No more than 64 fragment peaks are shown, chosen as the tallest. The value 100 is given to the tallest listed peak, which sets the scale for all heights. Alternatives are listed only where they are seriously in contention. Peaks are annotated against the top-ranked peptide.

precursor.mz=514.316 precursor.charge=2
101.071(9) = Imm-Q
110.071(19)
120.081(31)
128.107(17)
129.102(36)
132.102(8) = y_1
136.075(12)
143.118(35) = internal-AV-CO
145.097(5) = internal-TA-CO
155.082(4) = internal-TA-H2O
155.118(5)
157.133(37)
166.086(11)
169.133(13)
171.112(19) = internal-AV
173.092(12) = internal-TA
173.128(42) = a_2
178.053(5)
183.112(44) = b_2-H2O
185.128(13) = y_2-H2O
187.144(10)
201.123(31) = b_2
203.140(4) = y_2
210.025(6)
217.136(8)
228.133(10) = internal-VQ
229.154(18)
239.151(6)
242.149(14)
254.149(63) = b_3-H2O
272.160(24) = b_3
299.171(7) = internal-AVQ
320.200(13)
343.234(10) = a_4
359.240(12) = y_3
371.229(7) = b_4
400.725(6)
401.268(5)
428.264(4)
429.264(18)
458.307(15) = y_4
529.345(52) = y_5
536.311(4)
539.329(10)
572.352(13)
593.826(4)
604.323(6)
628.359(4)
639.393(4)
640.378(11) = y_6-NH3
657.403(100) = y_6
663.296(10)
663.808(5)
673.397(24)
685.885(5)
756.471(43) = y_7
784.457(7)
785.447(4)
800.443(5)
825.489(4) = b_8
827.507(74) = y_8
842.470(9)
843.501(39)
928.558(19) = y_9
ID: VTAVQAVRAL
Posterior probability: 99%
Calculated monoisotopic mass: 1026.6186 Da | Intensity explained: 60% | Cleavages seen: 9 of 9 | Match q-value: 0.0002 | Source protein: Mitochondrial tRNA-specific 2-thiouridylase 1 (TRMU, O75648) | Protein's organism: Homo sapiens

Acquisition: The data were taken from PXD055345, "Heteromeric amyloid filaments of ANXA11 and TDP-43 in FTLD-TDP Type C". This one is from Homo sapiens. Sample conditions: material: prefrontal cortex, sarkosyl-insoluble filament extract; clinical group: FTLD-TDP type C; extract: sarkosyl-insoluble, chymotrypsin digest; fraction: 4. The protease here was chymotrypsin. Recorded with HCD fragmentation (instrument: Q Exactive Plus).